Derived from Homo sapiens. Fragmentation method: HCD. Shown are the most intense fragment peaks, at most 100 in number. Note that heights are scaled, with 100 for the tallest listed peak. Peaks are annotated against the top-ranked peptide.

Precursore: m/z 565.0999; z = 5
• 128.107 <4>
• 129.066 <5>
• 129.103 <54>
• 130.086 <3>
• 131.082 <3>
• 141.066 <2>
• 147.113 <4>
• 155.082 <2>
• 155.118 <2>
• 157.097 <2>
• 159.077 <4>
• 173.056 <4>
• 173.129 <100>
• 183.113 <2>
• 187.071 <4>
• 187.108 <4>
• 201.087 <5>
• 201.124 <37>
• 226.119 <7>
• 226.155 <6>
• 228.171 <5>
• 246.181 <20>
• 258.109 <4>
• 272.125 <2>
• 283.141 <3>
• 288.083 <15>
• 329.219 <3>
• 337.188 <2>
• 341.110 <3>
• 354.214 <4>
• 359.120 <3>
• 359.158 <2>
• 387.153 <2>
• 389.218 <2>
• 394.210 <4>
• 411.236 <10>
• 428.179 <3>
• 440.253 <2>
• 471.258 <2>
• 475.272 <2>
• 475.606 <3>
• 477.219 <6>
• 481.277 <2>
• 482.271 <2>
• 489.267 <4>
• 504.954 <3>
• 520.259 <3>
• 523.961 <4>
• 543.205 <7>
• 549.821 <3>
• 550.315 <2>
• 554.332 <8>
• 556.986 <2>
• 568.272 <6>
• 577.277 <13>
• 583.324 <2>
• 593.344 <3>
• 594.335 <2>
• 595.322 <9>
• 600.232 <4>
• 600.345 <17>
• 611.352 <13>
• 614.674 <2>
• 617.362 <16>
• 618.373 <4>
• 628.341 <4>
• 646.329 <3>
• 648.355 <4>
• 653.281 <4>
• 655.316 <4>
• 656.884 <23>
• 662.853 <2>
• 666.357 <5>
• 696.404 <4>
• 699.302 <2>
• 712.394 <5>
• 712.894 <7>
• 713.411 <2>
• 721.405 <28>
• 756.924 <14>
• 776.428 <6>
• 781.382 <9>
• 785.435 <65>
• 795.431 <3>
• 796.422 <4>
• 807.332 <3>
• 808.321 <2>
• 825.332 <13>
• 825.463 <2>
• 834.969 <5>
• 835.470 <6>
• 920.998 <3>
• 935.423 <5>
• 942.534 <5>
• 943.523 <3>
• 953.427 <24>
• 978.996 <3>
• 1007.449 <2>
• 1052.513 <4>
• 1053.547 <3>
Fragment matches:
ion	m/z
y1 +K	147.113
y2 +V	246.181
y4 +NE	489.267
y5 +K	617.362
y8 +PLD	942.534
y9^2 +R	549.821
y10^2 +T	600.345
y11^2 +L	656.884
y12^2 +E	721.405
y12^3	481.277
y13^2 +A	756.924
y13^3	504.954
y14^2 +G	785.435
y14^3	523.961
y15^2 +V	834.969
y15^3	556.986
y16^3 +D	595.322
y17^2 +G	920.998
b2 +TV	201.124
b3 +K	329.219
b5 +PQ	554.332
b6 +G	611.352
b8 +PS	795.431
b12^2	577.277
b14^2 +VG	655.316
y1-H2O	129.103
y1-NH3	130.086
y2-H2O	228.171
y4-H2O	471.258
y12-H2O^2	712.394
y12-NH3^2	712.894
y14-H2O^2	776.428
b2-H2O	183.113
b6-H2O	593.344
b6-NH3	594.335
b8-H2O^2	389.218
b12-H2O^2	568.272
b14-H2O^2	646.329
a2	173.129
internal-GA	129.066
internal-SA-CO	131.082
internal-SA-H2O	141.066
internal-GP	155.082
internal-VG	157.097
internal-SA	159.077
internal-DG	173.056
internal-AD	187.071
internal-AE	201.087
internal-PQ	226.119
internal-KP	226.155
internal-GAE	258.109
internal-GDV	272.125
internal-PQG	283.141
internal-DGD	288.083
internal-KPQ	354.214
internal-ADGD	359.120
internal-DGDV	387.153
internal-KPQG	411.236
internal-PSADG	428.179
internal-RPLD	482.271
internal-PSADGD	543.205
y15^2+i	835.470
Interpretation: TVKPQGPSADGDVGAELTRPLDKNEVK - very strong
Elemental formula: C120H201N35O43; Monoisotopic mass: 2820.4618 Da; Error: +0.5 ppm; Explained intensity: 80%; Bond coverage: 19 of 26; Protein: ATP-dependent RNA helicase SUPV3L1, mitochondrial (SUPV3L1, Q8IYB8); Residues: 68-94